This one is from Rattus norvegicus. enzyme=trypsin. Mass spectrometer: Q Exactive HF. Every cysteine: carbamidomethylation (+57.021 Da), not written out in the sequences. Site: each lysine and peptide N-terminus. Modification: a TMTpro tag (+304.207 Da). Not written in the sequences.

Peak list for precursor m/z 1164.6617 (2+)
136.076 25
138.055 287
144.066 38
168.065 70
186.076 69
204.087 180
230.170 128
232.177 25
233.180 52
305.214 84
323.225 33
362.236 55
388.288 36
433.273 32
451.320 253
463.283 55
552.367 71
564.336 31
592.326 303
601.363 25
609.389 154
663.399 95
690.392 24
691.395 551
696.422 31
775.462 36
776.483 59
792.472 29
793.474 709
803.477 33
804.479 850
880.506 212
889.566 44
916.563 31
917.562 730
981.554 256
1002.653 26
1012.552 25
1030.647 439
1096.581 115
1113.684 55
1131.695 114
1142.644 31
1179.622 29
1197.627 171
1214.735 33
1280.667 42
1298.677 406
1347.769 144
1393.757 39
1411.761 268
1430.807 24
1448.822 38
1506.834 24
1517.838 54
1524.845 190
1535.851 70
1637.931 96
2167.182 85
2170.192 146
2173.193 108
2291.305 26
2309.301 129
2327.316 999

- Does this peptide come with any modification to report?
  No, there is none to report.

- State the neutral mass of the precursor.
  The calculation (m/z − 1.00728) × 2 returns 2327.309 Da.

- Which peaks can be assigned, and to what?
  {"451.320": "y1 +K", "552.367": "y2 +T", "609.389": "y3 +G", "696.422": "y4 +S", "793.474": "y5 +P", "880.506": "y6 +S", "981.554": "y7 +T", "1096.581": "y8 +D", "1197.627": "y9 +T", "1298.677": "y10 +T", "1411.761": "y11 +I", "1524.845": "y12 +I", "1637.931": "y13 +I", "362.236": "b1 +G", "463.283": "b2 +T", "592.326": "b3 +E", "691.395": "b4 +V", "804.479": "b5 +I", "917.562": "b6 +I", "1030.647": "b7 +I", "1131.695": "b8 +T", "1347.769": "b10 +TD", "1448.822": "b11 +T", "1535.851": "b12 +S", "775.462": "y5-18", "1179.622": "y9-18", "1280.667": "y10-18", "1393.757": "y11-18", "1506.834": "y12-18", "1113.684": "b8-18", "1214.735": "b9-18", "1430.807": "b11-18", "1517.838": "b12-18", "564.336": "a3", "663.399": "a4", "776.483": "a5", "889.566": "a6", "1002.653": "a7", "305.214": "intact tag"}

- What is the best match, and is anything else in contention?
  GTEVIIITTDTSPSGTK 0.99

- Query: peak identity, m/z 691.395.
  At m/z 691.395: b4, corresponding to the first 4 residues (GTEV), charge 1+.

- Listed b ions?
  b1, b2, b3, b4, b5, b6, b7, b8, b10, b11 and b12.

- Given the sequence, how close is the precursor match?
  Expected m/z 1164.6613; deviation +0.3 ppm.